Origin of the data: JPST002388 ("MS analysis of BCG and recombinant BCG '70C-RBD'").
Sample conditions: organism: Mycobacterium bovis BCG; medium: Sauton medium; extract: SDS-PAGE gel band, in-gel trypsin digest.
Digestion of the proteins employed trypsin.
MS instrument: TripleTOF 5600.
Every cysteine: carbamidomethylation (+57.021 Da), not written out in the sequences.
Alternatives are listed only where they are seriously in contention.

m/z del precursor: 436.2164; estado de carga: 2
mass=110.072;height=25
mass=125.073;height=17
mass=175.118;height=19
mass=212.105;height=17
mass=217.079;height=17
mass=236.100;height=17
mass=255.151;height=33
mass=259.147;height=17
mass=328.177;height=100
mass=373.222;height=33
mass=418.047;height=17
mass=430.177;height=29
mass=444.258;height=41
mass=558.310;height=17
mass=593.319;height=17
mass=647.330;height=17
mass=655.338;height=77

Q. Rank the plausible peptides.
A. TDPNATPR - 99%

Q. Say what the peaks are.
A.
mz,ion
175.118,y1
217.079,b2
328.177,y6++
373.222,y3
444.258,y4
558.310,y5

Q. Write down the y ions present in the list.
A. y1, y3, y4, y5 and y6.

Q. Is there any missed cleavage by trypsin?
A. No site was missed.

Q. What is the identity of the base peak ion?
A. The peak at m/z 328.177 is the ion y6++, which here means the last 6 residues (PNATPR), charge 2+.